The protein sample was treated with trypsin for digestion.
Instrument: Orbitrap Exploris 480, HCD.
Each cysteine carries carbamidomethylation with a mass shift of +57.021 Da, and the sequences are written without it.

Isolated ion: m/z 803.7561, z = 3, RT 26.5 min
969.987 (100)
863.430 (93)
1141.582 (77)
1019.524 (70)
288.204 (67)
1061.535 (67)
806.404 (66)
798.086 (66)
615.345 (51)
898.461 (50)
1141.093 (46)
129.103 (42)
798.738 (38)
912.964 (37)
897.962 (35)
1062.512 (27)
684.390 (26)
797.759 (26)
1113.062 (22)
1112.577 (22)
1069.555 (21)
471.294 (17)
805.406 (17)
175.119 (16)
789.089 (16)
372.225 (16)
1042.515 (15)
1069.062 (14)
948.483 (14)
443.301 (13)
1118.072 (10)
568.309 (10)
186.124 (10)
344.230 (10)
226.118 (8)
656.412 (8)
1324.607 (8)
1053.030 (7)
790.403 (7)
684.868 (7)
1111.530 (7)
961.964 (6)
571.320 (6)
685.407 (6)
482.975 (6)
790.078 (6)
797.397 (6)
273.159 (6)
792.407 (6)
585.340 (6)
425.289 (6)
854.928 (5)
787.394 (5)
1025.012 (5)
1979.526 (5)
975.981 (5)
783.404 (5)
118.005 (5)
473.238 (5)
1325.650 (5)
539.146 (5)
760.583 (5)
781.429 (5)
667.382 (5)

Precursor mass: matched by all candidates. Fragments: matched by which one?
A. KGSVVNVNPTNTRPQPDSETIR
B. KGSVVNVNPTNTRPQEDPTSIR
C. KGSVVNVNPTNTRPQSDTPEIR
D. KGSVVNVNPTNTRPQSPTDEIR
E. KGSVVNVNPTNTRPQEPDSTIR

Option C: KGSVVNVNPTNTRPQSDTPEIR. Matched b and y ion counts: 19 for A, 19 for B, 22 for C, 19 for D and 19 for E.

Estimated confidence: 0.99
Assigned peaks: {"y1+": 175.119, "y2+": 288.204, "y5+": 615.345, "y8++": 473.238, "y9+": 1042.515, "y14++": 806.404, "y15++": 863.430, "y16++": 912.964, "y17++": 969.987, "y18++": 1019.524, "y19++": 1069.062, "y20++": 1112.577, "y21++": 1141.093, "b2+": 186.124, "b3+": 273.159, "b4+": 372.225, "b5+": 471.294, "b6+": 585.340, "b17++": 897.962, "b18++": 948.483, "b20++": 1061.535, "b21++": 1118.072, "y14-H2O++": 797.397, "y15-NH3++": 854.928, "b6-NH3+": 568.309, "b7-NH3+": 667.382, "b8-NH3+": 781.429, "b20-NH3++": 1053.030, "a4+": 344.230, "a5+": 443.301, "p-H2O+++": 797.759, "p-NH3+++": 798.086, "int PQ": 226.118, "b17++ iso1": 898.461, "y19++ iso1": 1069.555}